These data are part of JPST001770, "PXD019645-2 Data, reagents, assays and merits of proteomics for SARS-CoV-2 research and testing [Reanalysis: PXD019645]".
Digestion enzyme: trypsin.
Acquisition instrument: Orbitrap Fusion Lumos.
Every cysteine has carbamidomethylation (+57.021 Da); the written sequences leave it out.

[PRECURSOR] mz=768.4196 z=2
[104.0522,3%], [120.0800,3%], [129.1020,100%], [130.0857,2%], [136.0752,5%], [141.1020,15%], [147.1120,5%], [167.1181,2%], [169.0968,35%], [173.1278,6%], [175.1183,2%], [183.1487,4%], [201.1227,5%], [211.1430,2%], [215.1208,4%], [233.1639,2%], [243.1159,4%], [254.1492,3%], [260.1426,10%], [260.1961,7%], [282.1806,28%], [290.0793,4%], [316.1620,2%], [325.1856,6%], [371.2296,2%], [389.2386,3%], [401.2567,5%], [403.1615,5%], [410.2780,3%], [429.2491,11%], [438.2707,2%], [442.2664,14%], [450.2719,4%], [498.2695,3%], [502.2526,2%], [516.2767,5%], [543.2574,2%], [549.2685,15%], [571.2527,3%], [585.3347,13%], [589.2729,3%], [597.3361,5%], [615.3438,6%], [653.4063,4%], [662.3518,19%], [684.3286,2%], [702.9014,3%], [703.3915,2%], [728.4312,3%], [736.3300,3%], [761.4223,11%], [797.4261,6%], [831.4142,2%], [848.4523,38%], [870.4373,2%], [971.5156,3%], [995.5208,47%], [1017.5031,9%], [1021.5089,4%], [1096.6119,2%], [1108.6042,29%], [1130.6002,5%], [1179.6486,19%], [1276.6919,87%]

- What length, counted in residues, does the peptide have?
  Its length is 13 residues.

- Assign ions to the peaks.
  147.1120 (y1 +K); 260.1961 (y2 +I); 389.2386 (y3 +E); 549.2685 (y4 +C); 662.3518 (y5 +L); 761.4223 (y6 +V); 848.4523 (y7 +S); 995.5208 (y8 +F); 1108.6042 (y9 +L); 1179.6486 (y10 +A); 1276.6919 (y11 +P); 702.9014 (y12++ +K); 260.1426 (b2 +MK); 129.1020 (y1-H2O); 130.0857 (y1-NH3); 371.2296 (y3-H2O); 243.1159 (b2-NH3); 141.1020 (int. PA-CO); 169.0968 (int. PA); 282.1806 (int. PAL); 290.0793 (int. CE); 403.1615 (int. LCE); 410.2780 (int. KPAL); 429.2491 (int. PALF); 516.2767 (int. PALFS); 104.0522 (Imm-M); 120.0800 (Imm-F)

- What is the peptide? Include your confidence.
  1. MKPALFSVLCEIK [99%]

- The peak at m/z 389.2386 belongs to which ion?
  m/z 389.2386: y3, the last 3 residues (EIK), charge 1+.